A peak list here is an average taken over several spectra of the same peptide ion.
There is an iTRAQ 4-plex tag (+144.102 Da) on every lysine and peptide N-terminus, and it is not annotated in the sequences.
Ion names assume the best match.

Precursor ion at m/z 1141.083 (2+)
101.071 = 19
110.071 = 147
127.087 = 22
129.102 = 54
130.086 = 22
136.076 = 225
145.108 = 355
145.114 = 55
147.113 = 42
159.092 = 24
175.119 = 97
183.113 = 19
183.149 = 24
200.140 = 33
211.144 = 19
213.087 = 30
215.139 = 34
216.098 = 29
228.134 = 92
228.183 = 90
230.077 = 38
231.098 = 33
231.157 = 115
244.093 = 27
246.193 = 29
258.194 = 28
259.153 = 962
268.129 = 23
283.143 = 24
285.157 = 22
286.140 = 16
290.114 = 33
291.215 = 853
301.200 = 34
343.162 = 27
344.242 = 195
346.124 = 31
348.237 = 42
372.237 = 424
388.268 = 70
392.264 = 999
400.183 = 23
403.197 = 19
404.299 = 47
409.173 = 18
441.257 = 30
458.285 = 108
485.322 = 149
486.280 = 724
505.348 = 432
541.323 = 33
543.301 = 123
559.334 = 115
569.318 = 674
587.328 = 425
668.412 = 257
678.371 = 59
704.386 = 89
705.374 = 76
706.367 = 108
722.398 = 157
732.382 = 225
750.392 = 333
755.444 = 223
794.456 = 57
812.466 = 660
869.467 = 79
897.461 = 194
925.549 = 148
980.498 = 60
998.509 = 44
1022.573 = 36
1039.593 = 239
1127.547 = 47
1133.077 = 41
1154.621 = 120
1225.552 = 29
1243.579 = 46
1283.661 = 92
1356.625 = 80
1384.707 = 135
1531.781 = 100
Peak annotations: y2 (392.264), b1 (259.153), y1 (291.215), b3 (486.280), b4-H2O (569.318), y6 (812.466), y3 (505.348), b4 (587.328), b2 (372.237), cleaved tag (145.108), b5 (750.392), y4 (668.412), y8 (1039.593), immonium Y (136.076), b5-H2O (732.382), y5 (755.444), a2 (344.242), b6 (897.461), a5 (722.398), y7 (925.549), y11 (1384.707), y9 (1154.621), a1 (231.157), a4 (559.334), a3 (458.285), y12 (1531.781), IN internal (228.134), y10 (1283.661), b10 (1356.625), a6 (869.467), b7-H2O (980.498), y6-H2O (794.456), b8 (1127.547), b7 (998.509), DN internal (230.077), y8-NH3 (1022.573), IT internal (215.139), IN-CO internal (200.140), TE internal (231.098), TED internal (346.124), TE-H2O internal (213.087), b9-NH3 (1225.552), NT internal (216.098), DNI internal (343.162), DNIG internal (400.183), NIG internal (285.157)
Possible identities:
- NINTYFTEDNIGSYITK (prob. 99%)
PTMs: only the fixed ones
Molecular formula: C97[13C]6H157N23[15N]2O33
Calculated mass: 2280.1518 Da
Share of listed intensity explained: 85%
Bond coverage: 16 of 16
Order taken from the database: none

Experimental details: The sample is from Plasmodium falciparum. The experiment used HCD for fragmentation.